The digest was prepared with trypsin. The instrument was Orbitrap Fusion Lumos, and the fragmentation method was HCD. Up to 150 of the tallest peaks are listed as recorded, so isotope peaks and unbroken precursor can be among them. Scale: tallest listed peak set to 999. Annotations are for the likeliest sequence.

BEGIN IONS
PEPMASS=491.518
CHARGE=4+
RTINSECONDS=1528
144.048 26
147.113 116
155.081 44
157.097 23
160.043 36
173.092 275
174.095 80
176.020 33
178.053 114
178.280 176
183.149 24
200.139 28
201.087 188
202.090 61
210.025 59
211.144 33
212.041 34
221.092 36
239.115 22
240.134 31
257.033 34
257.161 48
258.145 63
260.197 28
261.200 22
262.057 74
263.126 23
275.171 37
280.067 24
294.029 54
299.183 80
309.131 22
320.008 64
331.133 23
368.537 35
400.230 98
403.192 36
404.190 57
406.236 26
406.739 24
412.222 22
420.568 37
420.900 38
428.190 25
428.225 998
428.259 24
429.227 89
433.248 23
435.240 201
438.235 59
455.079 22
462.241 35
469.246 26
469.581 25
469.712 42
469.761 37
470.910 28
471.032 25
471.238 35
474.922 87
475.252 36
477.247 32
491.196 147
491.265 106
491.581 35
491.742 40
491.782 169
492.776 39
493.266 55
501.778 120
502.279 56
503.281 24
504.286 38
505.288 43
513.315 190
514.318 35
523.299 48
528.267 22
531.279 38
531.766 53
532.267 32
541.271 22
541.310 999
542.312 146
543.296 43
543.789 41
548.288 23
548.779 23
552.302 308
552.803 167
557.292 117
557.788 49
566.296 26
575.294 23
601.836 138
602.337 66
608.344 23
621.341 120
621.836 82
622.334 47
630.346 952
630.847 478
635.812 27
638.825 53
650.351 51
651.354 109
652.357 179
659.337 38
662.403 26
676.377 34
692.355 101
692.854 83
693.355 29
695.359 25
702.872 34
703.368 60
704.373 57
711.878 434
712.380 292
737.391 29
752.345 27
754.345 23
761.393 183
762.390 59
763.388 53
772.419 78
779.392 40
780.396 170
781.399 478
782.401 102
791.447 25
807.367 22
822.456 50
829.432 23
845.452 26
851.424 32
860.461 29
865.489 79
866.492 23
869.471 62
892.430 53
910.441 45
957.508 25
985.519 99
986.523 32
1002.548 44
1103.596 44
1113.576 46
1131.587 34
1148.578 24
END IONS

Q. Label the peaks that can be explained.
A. 147.113 y1+, 157.097 GV internal, 173.092 AE-CO internal, 174.095 AE-CO internal 13C, 201.087 AE internal, 202.090 AE internal 13C, 221.092 YG internal, 239.115 TH internal, 257.161 y2-H2O+, 258.145 y2-NH3+, 275.171 y2+, 299.183 b3+, 368.537 y9+++, 400.230 a4+, 420.568 y11+++, 420.900 y11+++ 13C, 428.225 b4+, 428.259 TRGI internal, 429.227 b4+ 13C, 433.248 y7++, 438.235 y3+, 474.922 y12+++, 475.252 y12+++ 13C, 493.266 y8-NH3++, 501.778 y8++, 502.279 y8++ 13C, 513.315 a5+, 514.318 a5+ 13C, 523.299 b5-H2O+, 541.271 b10-NH3++, 541.310 b5+, 542.312 b5+ 13C, 543.296 y9-H2O++, 543.789 y9-NH3++, 552.302 y9++, 552.803 y9++ 13C, 601.836 y10++, 602.337 y10++ 13C, 608.344 y5+, 621.341 y11-H2O++, 630.346 y11++, 630.847 y11++ 13C, 702.872 y12-H2O++, 703.368 y12-NH3++, 711.878 y12++, 712.380 y12++ 13C, 761.393 b7+, 762.390 b7+ 13C, 763.388 b7+ 13C2, 860.461 b8+, 865.489 y7+, 866.492 y7+ 13C, 985.519 y8-NH3+, 986.523 y8-NH3+ 13C, 1002.548 y8+, 1103.596 y9+

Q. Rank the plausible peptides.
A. RAAEIYGVTHTRGIYQK (0.99)
Further peaks fit a co-eluting peptide: LPLQSEAPK, charge 2, m/z 491.78; its peaks: 211.144 b2+, 531.279 y5+, 659.337 y6+, 772.419 y7+, 869.471 y8+